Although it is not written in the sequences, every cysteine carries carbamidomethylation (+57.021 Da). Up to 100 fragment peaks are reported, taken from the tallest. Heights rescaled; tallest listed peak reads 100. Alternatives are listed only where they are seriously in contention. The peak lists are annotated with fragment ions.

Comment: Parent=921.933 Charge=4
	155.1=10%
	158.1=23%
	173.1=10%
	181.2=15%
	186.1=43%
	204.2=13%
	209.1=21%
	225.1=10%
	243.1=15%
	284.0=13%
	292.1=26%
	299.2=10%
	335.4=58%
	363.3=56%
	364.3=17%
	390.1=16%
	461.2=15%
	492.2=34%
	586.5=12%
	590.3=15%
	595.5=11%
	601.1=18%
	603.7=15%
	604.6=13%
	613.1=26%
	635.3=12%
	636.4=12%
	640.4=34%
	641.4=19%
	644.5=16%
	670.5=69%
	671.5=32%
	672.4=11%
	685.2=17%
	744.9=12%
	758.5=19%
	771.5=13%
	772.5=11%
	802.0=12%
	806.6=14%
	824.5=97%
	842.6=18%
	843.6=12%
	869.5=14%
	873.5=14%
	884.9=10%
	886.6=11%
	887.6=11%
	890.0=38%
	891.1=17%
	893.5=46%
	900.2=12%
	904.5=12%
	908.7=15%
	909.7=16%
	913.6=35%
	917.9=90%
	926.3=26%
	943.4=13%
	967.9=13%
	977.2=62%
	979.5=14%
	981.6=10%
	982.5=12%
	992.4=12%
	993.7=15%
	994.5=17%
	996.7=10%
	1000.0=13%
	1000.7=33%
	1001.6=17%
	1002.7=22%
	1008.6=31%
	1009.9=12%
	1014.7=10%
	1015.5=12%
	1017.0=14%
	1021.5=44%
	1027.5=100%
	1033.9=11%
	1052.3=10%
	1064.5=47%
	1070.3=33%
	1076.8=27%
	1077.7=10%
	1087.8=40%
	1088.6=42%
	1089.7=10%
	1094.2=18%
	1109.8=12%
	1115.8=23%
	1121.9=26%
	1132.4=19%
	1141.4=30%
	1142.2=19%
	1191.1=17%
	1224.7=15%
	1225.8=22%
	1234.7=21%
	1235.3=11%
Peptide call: unidentified
Neutral mass: 3683.703 Da

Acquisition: The biological source of the sample is Homo sapiens. Recorded for this sample: material: fresh frozen brain tissue; clinical group: glioblastoma multiforme. Measured on Orbitrap Fusion Lumos. Fragment m/z values are accurate only to about 0.5.